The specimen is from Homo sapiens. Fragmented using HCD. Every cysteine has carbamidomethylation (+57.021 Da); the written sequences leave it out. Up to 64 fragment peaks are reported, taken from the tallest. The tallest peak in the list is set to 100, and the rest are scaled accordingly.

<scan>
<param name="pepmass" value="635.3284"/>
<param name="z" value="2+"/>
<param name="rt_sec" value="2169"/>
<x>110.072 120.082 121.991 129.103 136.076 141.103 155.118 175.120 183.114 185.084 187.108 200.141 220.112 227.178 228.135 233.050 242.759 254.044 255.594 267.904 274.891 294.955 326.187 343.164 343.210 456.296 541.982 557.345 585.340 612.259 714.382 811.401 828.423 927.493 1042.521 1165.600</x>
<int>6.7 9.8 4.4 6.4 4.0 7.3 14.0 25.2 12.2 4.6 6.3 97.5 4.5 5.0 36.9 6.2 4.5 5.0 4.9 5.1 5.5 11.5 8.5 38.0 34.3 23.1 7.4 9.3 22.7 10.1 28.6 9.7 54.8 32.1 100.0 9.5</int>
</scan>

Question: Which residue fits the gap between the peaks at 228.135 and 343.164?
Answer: gap=115.029; residue=aspartate (D); residue mass=115.027

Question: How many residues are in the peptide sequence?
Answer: 11 residues long.

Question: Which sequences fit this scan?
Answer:
- NIDVNEELPAR [secure]

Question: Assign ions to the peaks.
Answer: y1 (175.120); y3 (343.210); y4 (456.296); y5 (585.340); y6 (714.382); y7 (828.423); y8 (927.493); y9 (1042.521); b2 (228.135); b3 (343.164); y3-NH3 (326.187); y7-NH3 (811.401); a2 (200.141)

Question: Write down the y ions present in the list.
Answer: y1, y3, y4, y5, y6, y7, y8 and y9.